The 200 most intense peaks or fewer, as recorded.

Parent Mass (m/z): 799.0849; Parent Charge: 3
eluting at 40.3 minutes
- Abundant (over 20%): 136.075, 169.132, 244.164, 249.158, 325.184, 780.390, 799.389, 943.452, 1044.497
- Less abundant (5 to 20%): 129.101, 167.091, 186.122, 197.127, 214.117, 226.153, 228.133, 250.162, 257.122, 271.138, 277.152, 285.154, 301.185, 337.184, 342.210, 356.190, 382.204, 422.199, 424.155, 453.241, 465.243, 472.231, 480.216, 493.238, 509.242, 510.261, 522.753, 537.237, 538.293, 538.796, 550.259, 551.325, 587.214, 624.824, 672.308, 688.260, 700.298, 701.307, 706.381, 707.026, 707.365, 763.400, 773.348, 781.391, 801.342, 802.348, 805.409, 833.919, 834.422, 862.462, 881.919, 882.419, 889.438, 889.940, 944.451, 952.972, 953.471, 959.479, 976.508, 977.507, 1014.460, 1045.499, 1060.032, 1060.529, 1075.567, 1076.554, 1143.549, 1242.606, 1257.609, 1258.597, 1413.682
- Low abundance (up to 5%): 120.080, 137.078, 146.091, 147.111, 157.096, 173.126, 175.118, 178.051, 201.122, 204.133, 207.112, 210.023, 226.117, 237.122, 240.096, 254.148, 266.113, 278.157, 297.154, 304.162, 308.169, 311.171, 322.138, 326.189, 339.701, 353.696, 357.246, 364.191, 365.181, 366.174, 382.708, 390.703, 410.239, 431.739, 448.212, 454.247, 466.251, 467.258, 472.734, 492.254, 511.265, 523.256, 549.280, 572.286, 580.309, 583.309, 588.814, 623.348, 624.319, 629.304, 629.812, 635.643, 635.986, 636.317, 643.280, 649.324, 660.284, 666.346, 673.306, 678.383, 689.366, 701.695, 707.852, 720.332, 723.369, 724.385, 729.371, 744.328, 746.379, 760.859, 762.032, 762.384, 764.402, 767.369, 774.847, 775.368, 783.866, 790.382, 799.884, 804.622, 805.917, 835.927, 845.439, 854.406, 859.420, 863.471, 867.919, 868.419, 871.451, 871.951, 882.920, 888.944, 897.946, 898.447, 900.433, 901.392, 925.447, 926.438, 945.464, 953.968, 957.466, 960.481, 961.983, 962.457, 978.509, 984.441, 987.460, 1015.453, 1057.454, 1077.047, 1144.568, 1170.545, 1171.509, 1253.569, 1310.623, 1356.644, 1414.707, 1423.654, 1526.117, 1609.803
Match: YIPVQQGPVGVNVTYGGDH(+57.02)IPK
Estimated confidence: 0.85
Bond coverage: 17 of 21; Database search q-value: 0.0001; Protein match: Filamin-A (Flna, Q8BTM8); Neutral mass: 2394.233 Da
Fragment annotation:
- y_1-H2O, 129.101
- Y immonium, 136.075
- Y immonium+i, 137.078
- y_1, 147.111
- y_2-H2O, 226.153
- y_2, 244.164
- a_2, 249.158
- a_2+i, 250.162
- int GPV, 254.148
- int GVN, 271.138
- b_2, 277.152
- b_2+i, 278.157
- int TYG, 322.138
- int PVQ, 325.184
- int PVQ+i, 326.189
- b_3-H2O, 356.190
- y_3, 357.246
- int QGPV, 382.204
- y_7(2+), 390.703
- int GGDH(+57.02), 424.155
- int PVQQ, 453.241
- int PVQQ+i, 454.247
- int PVGVN, 467.258
- y_8(2+), 472.231
- y_8(2+)+i, 472.734
- int GDH(+57.02)I, 480.216
- int PVQQG, 510.261
- int PVQQG+i, 511.265
- y_9(2+), 522.753
- y_9(2+)+i, 523.256
- y_4, 551.325
- y_10(2+), 572.286
- b_5-H2O, 583.309
- y_11(2+), 629.304
- y_5-NH3, 649.324
- y_5, 666.346
- y_20(3+), 707.026
- y_6, 723.369
- y_7-H2O, 762.384
- y_7, 780.390
- y_7+i, 781.391
- y_15(2+), 805.409
- y_15(2+)+i, 805.917
- y_16(2+), 833.919
- y_16(2+)+i, 834.422
- y_17-H2O(2+), 888.944
- y_17-NH3(2+), 889.438
- y_17-NH3(2+)+i, 889.940
- y_17(2+), 897.946
- y_17(2+)+i, 898.447
- y_8-H2O, 925.447
- y_8-NH3, 926.438
- y_8, 943.452
- y_8+i, 944.451
- y_18-H2O(2+), 952.972
- y_18-NH3(2+), 953.471
- y_18-NH3(2+)+i, 953.968
- y_18(2+), 961.983
- y_9, 1044.497
- y_9+i, 1045.499
- y_20(2+), 1060.032
- y_20(2+)+i, 1060.529
- y_11, 1257.609
- y_13, 1413.682
- y_15, 1609.803

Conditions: The sample was sourced from Mus musculus. Experimental condition: material: keratinocytes; genotype: Cre-inducible TurboID-MAP3K1 transgenic. Digestion protease: trypsin. The spectra come from Orbitrap Eclipse, and fragmentation was by HCD.